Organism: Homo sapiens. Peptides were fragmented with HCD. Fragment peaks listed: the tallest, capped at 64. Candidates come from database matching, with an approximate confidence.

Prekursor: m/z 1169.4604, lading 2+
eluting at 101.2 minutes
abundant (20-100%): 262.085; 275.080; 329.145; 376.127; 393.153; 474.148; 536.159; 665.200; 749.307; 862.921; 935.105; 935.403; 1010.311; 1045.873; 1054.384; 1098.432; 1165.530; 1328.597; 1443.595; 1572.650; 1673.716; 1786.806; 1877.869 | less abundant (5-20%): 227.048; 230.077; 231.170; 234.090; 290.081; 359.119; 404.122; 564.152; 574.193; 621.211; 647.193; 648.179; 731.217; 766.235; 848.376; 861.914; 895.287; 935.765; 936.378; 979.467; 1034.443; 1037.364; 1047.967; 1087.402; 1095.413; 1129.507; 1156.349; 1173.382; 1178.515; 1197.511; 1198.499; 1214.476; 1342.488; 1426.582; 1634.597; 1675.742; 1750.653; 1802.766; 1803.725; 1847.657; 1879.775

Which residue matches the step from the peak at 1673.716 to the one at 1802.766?
A gap of 129.050 fits glutamate (E), residue mass 129.043.

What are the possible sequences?
TC[Carbamidomethyl]NC[Carbamidomethyl]ETEDYGEKFDENDVI (confident)

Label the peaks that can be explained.
y(2)+ 231.170, y(8)+ 979.467, y(10)+ 1165.530, y(11)+ 1328.597, y(13)+ 1572.650, y(14)+ 1673.716, y(15)+ 1802.766, b(2)+ 262.085, b(3)+ 376.127, b(4)+ 536.159, b(5)+ 665.200, b(6)+ 766.235, b(7)+ 895.287, b(8)+ 1010.311, b(9)+ 1173.382, b(13)+ 1634.597, b(17)++ 1054.384, y(12)-NH3+ 1426.582, b(5)-H2O+ 647.193, b(5)-NH3+ 648.179, b(9)-NH3+ 1156.349, b(17)-NH3++ 1045.873, b(18)-NH3++ 1095.413, a(2)+ 234.090, internal ND 230.077, internal C[Carbamidomethyl]N 275.080, internal C[Carbamidomethyl]E 290.081, internal NDV 329.145, internal DEN 359.119, internal NC[Carbamidomethyl]E 404.122, internal DEND 474.148, internal C[Carbamidomethyl]NC[Carbamidomethyl]E 564.152

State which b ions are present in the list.
b2, b3, b4, b5, b6, b7, b8, b9, b13 and b17.

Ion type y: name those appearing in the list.
y2, y8, y10, y11, y13, y14 and y15.

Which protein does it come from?
Heterogeneous nuclear ribonucleoprotein U (HNRNPU, Q00839), residues 388 to 406.

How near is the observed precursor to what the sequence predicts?
That is an error of +0.6 ppm, since the calculated m/z is 1169.4597.